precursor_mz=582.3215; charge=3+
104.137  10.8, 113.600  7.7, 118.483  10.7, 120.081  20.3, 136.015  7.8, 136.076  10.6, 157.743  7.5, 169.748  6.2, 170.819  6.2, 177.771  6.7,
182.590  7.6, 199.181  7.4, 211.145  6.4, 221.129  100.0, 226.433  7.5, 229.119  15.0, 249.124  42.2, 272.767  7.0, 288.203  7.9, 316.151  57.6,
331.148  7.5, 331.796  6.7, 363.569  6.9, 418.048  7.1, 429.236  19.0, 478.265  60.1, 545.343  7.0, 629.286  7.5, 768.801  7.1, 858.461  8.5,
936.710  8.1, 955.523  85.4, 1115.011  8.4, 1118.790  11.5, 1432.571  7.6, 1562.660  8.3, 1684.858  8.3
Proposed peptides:
#1 TFISDLLPPTDKELR, 0.90
Mods: none; Calculated mass: 1743.9407 Da; Bonds covered: 5 of 14; Precursor neutral mass: 1743.943 Da
Matched peaks:
* 221.129 = a2
* 955.523 = y8
* 478.265 = y8^2+
* 316.151 = int ISD
* 249.124 = b2
* 120.081 = immonium F
* 429.236 = int ISDL
* 229.119 = int DL
* 858.461 = y7
* 288.203 = y2
* 545.343 = y4
* 211.145 = int LP

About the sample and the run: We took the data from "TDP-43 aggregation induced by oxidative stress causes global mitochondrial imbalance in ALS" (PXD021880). The sample derives from Mus musculus. Proteins were cut into peptides with trypsin. Tandem mass spectra were obtained on Q Exactive HF. Note that fragments of known charge are reported as if singly charged.